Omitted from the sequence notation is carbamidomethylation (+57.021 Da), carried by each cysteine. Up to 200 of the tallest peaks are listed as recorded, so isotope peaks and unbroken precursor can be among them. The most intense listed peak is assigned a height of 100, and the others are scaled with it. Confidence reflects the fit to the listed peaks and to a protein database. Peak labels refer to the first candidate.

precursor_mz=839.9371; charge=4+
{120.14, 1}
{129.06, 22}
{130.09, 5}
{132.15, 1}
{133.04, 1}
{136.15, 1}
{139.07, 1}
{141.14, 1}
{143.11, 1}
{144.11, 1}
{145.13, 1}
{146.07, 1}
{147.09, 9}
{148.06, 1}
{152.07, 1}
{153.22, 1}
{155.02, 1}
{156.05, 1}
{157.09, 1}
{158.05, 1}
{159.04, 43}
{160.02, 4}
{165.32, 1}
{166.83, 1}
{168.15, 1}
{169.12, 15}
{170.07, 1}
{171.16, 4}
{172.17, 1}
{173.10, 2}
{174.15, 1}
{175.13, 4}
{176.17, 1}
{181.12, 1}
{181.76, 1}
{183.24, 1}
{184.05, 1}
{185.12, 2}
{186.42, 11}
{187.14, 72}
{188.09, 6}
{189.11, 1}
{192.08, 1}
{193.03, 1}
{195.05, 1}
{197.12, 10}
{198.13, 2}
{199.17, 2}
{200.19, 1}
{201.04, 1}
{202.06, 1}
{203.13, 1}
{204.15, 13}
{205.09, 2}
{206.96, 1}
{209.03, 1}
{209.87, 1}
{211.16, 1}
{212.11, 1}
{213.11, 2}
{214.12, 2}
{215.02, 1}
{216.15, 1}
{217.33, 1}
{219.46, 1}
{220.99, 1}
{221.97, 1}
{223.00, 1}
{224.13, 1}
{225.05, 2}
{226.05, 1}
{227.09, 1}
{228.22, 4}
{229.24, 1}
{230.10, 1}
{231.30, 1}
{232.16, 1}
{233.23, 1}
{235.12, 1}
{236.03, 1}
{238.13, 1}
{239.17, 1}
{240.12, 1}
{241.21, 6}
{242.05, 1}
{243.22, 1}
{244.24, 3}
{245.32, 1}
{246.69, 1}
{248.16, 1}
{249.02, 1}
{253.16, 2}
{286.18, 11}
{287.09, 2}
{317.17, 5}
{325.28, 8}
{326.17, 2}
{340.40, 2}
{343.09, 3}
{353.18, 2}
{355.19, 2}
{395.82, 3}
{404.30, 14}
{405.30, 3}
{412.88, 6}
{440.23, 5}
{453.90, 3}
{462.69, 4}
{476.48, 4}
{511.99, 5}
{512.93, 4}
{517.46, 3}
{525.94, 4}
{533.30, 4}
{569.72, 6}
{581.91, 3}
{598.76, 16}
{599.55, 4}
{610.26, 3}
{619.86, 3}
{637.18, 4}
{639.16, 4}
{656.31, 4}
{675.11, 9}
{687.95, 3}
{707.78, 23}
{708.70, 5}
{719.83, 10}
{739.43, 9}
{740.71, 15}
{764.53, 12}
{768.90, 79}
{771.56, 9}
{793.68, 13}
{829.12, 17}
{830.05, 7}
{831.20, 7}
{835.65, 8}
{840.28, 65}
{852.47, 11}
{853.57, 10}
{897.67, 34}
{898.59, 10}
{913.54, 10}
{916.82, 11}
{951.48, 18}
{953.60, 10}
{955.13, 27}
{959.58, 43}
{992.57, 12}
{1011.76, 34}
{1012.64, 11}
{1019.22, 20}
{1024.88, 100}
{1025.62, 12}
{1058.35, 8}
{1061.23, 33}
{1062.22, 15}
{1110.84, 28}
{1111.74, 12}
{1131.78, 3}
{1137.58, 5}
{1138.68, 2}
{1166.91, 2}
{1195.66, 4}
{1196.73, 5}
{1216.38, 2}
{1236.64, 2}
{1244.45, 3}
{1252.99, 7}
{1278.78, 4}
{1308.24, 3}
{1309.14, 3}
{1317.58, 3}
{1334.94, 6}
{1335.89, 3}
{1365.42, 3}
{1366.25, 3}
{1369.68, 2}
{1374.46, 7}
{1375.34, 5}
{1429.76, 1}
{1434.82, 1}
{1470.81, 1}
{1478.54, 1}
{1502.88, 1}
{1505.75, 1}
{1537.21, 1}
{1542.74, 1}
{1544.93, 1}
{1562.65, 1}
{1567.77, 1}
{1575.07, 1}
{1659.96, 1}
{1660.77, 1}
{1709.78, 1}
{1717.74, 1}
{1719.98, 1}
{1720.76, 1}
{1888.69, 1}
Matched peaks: 129.06 [y1-H2O], 147.09 [y1], 159.04 [a2], 169.12 [b2-H2O], 187.14 [b2], 204.15 [y2], 286.18 [b3], 317.17 [y3], 404.30 [y4], 405.30 [y4 iso1], 533.30 [y5], 598.76 [y16 3+], 675.11 [y18 3+], 707.78 [y19 3+], 740.71 [y20 3+], 771.56 [y14 2+], 829.12 [y15 2+], 897.67 [y16 2+], 916.82 [y25 3+], 955.13 [y17 2+], 959.58 [y26 3+], 992.57 [y27 3+], 1011.76 [y18 2+], 1024.88 [y28 3+], 1061.23 [y19 2+], 1110.84 [y20 2+], 1137.58 [b11], 1138.68 [b11 iso1], 1195.66 [y22 2+], 1236.64 [b12], 1374.46 [y25 2+]
Candidates, best first:
  SVVPVKDQNGLVVLDHDEHMRPGTTVESLGK, 0.99
Molecular formula: C144H238N42O48S
Theoretical neutral mass: 3355.7194 Da
Mass error: -0.0 ppm
Backbone bonds with an ion: 18 of 30
From protein: Acetyl-CoA acetyltransferase (MSMEG_5721, A0R466)
Residues: 190-220
Protein's organism: Mycolicibacterium smegmatis
Order taken from the database: S1-V2, D7-N9, G10-L11, E18-V26

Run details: Organism of origin: Mycolicibacterium smegmatis. Recorded for this sample: material: whole cells; medium: Middlebrook 7H9; time: mid-exponential phase (OD600 0.8); genotype: wild type. The proteins had been digested by trypsin. Analysis was carried out on Orbitrap Fusion. Low-resolution MS/MS; allow 0.5 m/z on fragment masses.